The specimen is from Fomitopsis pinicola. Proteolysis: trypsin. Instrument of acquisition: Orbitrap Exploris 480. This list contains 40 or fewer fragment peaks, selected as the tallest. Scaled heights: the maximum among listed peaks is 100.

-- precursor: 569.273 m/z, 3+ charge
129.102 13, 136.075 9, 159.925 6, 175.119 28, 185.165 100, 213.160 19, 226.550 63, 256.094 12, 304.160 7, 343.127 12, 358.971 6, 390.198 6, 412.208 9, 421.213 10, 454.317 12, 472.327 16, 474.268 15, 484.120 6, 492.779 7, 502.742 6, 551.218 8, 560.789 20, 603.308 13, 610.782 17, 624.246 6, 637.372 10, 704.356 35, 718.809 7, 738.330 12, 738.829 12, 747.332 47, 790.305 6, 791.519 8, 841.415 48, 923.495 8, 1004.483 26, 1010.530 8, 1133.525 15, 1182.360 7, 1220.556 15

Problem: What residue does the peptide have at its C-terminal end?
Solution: Arginine (R).

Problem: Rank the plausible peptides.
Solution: LVGSESEYHTEAVER - 0.99

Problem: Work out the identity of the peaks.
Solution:
136.075,Y immonium
175.119,y1
185.165,a2
213.160,b2
304.160,y2
412.208,y7-18(2+)
421.213,y7(2+)
474.268,y4
502.742,y8(2+)
603.308,y5
610.782,y10(2+)
704.356,y6
718.809,y12(2+)
738.330,y13-18(2+)
738.829,y13-18(2+) M+1
747.332,y13(2+)
841.415,y7
1004.483,y8
1133.525,y9
1220.556,y10